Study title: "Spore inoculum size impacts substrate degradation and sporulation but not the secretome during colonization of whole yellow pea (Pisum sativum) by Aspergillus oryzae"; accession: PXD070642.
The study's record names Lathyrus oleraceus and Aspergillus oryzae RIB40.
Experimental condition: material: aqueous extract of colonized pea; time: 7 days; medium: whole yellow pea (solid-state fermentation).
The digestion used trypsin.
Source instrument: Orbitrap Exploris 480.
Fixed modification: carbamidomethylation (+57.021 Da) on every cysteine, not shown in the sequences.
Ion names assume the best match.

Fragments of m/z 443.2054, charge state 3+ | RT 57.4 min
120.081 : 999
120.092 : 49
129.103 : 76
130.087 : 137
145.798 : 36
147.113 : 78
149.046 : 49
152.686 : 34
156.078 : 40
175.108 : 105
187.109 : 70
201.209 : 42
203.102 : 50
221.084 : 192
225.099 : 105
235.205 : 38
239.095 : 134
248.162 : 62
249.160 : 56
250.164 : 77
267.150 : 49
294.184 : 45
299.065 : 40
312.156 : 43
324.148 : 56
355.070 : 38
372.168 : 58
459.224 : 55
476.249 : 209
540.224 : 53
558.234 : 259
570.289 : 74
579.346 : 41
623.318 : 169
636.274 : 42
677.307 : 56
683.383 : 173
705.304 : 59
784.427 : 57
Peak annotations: 147.113 [y1]; 248.162 [y2]; 476.249 [y4]; 623.318 [y5]; 225.099 [b2]; 372.168 [b3]; 558.234 [b5]; 705.304 [b6]; 129.103 [y1-18]; 130.087 [y1-17]; 459.224 [y4-17]; 540.224 [b5-18]; 677.307 [a6]; 120.081 [immonium F]
Call: HSFADFFNNTK
Probability: 0.99
Mods: none; Theoretical neutral mass: 1326.5993 Da; Intensity explained: 59%; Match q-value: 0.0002; Order not shown by the fragments: H1-S2, A4-D5